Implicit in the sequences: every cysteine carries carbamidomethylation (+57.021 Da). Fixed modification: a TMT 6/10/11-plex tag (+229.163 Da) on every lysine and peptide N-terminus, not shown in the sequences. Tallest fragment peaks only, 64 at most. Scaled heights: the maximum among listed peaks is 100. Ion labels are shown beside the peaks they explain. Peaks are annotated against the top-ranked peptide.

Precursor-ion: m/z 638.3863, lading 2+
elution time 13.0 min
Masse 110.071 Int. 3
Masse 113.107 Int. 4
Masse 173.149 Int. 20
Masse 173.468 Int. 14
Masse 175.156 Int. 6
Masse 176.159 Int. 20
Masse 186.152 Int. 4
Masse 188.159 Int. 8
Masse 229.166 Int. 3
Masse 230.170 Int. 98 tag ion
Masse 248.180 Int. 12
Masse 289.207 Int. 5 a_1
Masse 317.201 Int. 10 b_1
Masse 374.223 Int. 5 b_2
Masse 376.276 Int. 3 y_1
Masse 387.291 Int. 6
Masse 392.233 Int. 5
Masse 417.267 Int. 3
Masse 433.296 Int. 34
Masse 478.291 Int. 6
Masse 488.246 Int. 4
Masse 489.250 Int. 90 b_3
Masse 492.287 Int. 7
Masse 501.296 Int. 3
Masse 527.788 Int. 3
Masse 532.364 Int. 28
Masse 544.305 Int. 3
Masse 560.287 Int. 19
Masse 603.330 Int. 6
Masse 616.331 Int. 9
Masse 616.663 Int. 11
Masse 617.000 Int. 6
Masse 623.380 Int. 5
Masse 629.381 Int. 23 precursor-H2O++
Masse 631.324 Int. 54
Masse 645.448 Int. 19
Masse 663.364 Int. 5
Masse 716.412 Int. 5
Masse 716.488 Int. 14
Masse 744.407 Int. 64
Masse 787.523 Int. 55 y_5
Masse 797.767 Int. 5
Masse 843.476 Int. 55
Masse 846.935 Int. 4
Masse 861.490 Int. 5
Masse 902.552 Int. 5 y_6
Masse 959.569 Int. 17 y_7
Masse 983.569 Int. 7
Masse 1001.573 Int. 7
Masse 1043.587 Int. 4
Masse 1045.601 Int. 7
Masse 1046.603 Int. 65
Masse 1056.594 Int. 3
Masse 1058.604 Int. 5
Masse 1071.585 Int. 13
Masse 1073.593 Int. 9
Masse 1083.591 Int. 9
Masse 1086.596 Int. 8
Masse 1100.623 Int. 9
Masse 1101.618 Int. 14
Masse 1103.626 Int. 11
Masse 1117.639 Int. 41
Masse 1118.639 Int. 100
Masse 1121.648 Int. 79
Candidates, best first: {"SGDQGLIK": 0.80}

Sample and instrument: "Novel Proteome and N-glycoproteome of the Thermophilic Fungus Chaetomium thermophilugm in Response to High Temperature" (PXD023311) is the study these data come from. The sample was taken from Thermochaetoides thermophila. Sample details: strain: CGMCC 3.17990; material: mycelium; medium: CCM medium; time: 3 days growth; temperature: 30, 50 and 55 °C mixed in one TMT set; fraction: 16. Enzyme: trypsin. Instrument: Q Exactive Plus; fragmentation: HCD.